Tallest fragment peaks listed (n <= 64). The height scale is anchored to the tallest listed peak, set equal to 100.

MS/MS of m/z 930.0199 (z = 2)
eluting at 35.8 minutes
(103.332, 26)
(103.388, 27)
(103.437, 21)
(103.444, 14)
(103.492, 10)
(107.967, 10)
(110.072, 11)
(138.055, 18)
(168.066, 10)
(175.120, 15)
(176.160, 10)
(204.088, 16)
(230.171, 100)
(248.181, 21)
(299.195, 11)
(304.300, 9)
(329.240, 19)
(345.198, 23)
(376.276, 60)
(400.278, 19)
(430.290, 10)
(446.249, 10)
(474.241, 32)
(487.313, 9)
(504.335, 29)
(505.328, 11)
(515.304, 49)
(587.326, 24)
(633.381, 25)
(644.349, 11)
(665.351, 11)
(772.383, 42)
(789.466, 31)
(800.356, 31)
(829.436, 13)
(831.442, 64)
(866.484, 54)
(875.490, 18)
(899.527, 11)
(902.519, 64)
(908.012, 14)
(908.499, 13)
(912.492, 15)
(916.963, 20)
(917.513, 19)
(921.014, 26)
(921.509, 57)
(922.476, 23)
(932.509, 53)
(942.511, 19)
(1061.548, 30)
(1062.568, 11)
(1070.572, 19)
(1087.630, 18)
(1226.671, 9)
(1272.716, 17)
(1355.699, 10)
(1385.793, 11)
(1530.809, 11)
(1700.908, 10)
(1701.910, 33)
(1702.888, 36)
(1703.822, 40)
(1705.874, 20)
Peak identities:
y1	376.276
y2	504.335
y3	633.381
y5	789.466
y8	1087.630
y10	1272.716
y11	1385.793
b1	345.198
b2	474.241
b3	587.326
b4	644.349
b6	829.436
b7	942.511
b8	1070.572
b10	1226.671
b11	1355.699
y2-NH3	487.313
y6-H2O	899.527
a2	446.249
precursor-H2O^2	921.014
precursor-NH3^2	921.509
intact tag	230.171
Possible identities:
#1 (+229.16)-DELGQGLQGVEQK(+229.16)	99%
Mods: a TMT 6/10/11-plex tag on the N-terminus and a TMT 6/10/11-plex tag on K13
Calculated mass: 1858.0202 Da
Mass error: +2.7 ppm
Explained intensity: 37%
Bond coverage: 11 of 12
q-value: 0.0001
Taxon: Rattus norvegicus
Observed mass: 1858.025 Da
Stretches of unproven order: G9-V10

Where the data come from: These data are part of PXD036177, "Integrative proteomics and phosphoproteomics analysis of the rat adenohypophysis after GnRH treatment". Source organism: Rattus norvegicus. The sample: material: adenohypophysis; multiplexed conditions: negative control and GnRH (gonadorelin) treated. Proteins were proteolysed with trypsin. How were the spectra acquired? On Q Exactive HF, using HCD.